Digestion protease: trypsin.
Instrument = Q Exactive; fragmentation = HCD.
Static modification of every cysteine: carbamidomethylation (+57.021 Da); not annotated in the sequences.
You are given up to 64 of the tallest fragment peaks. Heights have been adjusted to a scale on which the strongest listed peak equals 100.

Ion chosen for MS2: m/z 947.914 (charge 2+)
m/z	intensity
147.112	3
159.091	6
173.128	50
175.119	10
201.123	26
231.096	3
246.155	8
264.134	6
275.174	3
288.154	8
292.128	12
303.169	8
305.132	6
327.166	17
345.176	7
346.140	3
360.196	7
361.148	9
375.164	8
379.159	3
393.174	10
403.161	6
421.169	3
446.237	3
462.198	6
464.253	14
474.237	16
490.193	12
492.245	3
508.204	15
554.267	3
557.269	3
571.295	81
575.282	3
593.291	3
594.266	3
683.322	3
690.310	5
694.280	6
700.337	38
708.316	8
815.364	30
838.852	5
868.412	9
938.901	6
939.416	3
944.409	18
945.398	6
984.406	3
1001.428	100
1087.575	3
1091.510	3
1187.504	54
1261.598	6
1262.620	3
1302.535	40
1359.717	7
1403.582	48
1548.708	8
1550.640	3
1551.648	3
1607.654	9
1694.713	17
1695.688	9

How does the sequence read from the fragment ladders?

The precursor m/z of 947.914 at charge 2+ translates to a neutral mass of 1893.813 Da.

y ladder (C-terminus first), start = water + proton (19.018):
y1 175.119: +156.101 = R
y2 246.155: +71.036 = A
y3 360.196: +114.041 = N
y4 474.237: +114.041 = N
y5 571.295: +97.058 = P
y6 700.337: +129.042 = E
y7 815.364: +115.027 = D
y8 944.409: +129.045 = E
y9 1001.428: +57.019 = G
y10 1187.504: +186.076 = W
y11 1302.535: +115.031 = D
y12 1403.582: +101.047 = T
y13 1550.640: +147.058 = F
y14 1607.654: +57.014 = G
Remainder from the last y ion to MH+: 287.17 = a gap of unknown composition

Start at 1.007 (a proton) and follow the b series from the N-terminus:
b2 201.123: +200.116 = a mass that would fit L/I + S, or T + V
b3 288.154: +87.031 = S
b4 345.176: +57.022 = G
b5 492.245: +147.069 = F
b6 593.291: +101.046 = T
b7 708.316: +115.025 = D

Putting the steps together: (200.116 Da)SGFTDWGEDEPNNAR. This is not a full sequence.

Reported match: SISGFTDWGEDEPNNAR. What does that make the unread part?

200.116: SI, 200.116 by calculation
Total: 1893.813 Da calculated, 1893.813 Da from the precursor.

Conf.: very strong, 99%
Assignments:
159.091	W immonium
173.128	a2+
175.119	y1+
201.123	b2+
246.155	y2+
288.154	b3+
292.128	int SGF
327.166	b4-H2O+
345.176	b4+
360.196	y3+
393.174	int SGFT
403.161	int TDW
421.169	int GFTD
464.253	a5+
474.237	y4+
492.245	b5+
554.267	y5-NH3+
571.295	y5+
575.282	b6-H2O+
593.291	b6+
690.310	b7-H2O+
700.337	y6+
708.316	b7+
815.364	y7+
838.852	y15-H2O++
938.901	parent-H2O++
944.409	y8+
984.406	y9-NH3+
1001.428	y9+
1187.504	y10+
1302.535	y11+
1403.582	y12+
1550.640	y13+
1551.648	y13+ M+1
1607.654	y14+
1694.713	y15+